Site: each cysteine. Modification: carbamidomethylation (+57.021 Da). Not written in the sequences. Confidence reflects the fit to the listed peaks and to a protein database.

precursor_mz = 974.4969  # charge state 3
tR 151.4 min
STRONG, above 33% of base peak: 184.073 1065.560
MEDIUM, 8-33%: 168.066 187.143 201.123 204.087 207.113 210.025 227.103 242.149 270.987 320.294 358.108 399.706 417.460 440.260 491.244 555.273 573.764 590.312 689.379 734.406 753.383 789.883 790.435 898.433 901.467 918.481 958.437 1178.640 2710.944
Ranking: {"QFKPLADDLQAQMEQLFQTVVDQTK": "high"}
Formula: C129H205N33O42S; Precursor error: +1.6 ppm; Matched intensity: 37%; Bond coverage: 7 of 24; From protein: Type-4 ice-structuring protein LS-12 (AFP4, B5XDA4); Residues: 115-139; Taxon: Salmo salar; Peptide ends: one end was not made by the enzyme
Ion assignments: [(491.244, "y4"), (590.312, "y5"), (689.379, "y6"), (790.435, "y7"), (918.481, "y8"), (1065.560, "y9"), (1178.640, "y10"), (901.467, "y8-NH3"), (898.433, "b8-NH3")]

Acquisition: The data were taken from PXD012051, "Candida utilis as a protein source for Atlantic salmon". Origin (species): Salmo salar. Sample details: material: blood plasma. The proteins were cleaved with trypsin. Which instrument? Q Exactive.